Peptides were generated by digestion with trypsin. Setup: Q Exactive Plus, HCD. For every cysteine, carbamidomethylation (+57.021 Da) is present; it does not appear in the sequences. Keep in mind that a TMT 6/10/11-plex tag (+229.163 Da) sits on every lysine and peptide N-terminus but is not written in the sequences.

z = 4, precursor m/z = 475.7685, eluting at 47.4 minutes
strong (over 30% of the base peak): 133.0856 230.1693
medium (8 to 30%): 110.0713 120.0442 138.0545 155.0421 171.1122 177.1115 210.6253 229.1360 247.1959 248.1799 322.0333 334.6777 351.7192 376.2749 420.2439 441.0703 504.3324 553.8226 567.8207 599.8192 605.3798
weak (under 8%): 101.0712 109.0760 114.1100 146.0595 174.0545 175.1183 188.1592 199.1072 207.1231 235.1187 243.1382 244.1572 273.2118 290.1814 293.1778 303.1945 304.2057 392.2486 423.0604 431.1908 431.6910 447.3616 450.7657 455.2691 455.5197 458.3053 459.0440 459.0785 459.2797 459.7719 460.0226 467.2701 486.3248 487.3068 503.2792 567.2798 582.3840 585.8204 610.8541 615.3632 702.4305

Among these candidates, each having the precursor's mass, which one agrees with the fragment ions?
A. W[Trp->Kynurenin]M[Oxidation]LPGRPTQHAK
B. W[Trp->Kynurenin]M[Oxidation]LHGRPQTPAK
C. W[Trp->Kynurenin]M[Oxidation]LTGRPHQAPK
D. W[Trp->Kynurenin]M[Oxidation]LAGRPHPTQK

Candidate D.

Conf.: fairly confident, 90%
Fragment assignments:
m/z 101.0712: imm(Q)
m/z 110.0713: imm(H)
m/z 230.1693: tag ion
m/z 244.1572: y2-NH3++
m/z 303.1945: y3++
m/z 351.7192: y4++
m/z 376.2749: y1
m/z 392.2486: a1
m/z 420.2439: b1
m/z 459.7719: y6-H2O++
m/z 486.3248: y2-H2O
m/z 487.3068: y2-NH3
m/z 503.2792: b2-CH4SO
m/z 504.3324: y2
m/z 567.2798: b2
m/z 599.8192: b8++
m/z 605.3798: y3
m/z 610.8541: y9++
m/z 702.4305: y4